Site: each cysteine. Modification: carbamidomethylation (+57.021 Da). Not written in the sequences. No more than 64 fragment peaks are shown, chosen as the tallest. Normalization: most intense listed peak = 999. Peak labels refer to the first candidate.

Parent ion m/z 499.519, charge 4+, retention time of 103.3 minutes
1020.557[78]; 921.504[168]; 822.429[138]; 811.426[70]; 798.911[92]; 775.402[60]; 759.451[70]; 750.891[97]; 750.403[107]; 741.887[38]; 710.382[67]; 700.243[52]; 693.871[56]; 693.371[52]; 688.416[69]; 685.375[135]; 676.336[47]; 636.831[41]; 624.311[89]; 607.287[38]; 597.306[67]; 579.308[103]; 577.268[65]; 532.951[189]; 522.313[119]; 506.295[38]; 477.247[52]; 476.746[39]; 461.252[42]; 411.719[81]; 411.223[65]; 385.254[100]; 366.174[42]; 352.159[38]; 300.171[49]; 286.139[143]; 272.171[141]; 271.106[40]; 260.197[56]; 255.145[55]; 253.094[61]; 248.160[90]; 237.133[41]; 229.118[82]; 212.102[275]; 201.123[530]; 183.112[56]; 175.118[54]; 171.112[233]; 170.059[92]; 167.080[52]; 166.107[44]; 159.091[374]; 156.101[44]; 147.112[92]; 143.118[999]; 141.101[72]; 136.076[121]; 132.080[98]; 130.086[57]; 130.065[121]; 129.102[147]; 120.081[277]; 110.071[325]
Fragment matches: 143.12 = a2, 201.12 = internal-LD-CO, 110.07 = imm. H, 212.10 = internal-PN, 171.11 = b2, 532.95 = y13 3+, 921.50 = y7, 286.14 = b3, 272.17 = y2, 822.43 = y6, 685.38 = y5, 136.08 = imm. Y, 522.31 = y4, 750.40 = y12 2+, 385.25 = y3, 798.91 = y13 2+, 229.12 = internal-LD, 411.72 = y6 2+, 1020.56 = y8, 577.27 = internal-PNIDH, 253.09 = internal-DH, 693.87 = y11 2+ M+1, 255.15 = y2-NH3, 175.12 = y1, 693.37 = y11 2+, 676.34 = internal-PNIDHV, 461.25 = y7 2+, 366.17 = internal-IDH, 237.13 = internal-HV, 636.83 = y10 2+, 352.16 = internal-DHV, 741.89 = y12-NH3 2+
Candidate peptides:
* GLDIPNIDHVVHYHLPR | 99%
Formula: C91H139N27O24
Calculated monoisotopic mass: 1994.0486 Da
Backbone bonds with an ion: 14 of 16
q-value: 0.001
Source protein: ATP-dependent RNA helicase (DASC09_063790, A0AAV5QVQ8)
Observed mass: 1994.047 Da

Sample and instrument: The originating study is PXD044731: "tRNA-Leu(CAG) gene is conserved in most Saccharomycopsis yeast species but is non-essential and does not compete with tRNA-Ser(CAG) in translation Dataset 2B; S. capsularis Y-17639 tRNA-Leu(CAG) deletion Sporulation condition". The sample derives from Saccharomycopsis capsularis. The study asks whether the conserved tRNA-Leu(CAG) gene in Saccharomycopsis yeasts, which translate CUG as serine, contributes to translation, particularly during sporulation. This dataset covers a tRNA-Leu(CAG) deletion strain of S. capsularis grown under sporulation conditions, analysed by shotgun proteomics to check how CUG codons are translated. Recorded for this sample: strain: NRRL Y-17639; genotype: tRNA-Leu(CAG) deletion; material: cells; treatment: sporulation condition; medium: YM agar; time: 24 days at 25 °C. Digestion enzyme: trypsin. Mass spectrometer: Q Exactive. Fragmentation method: HCD.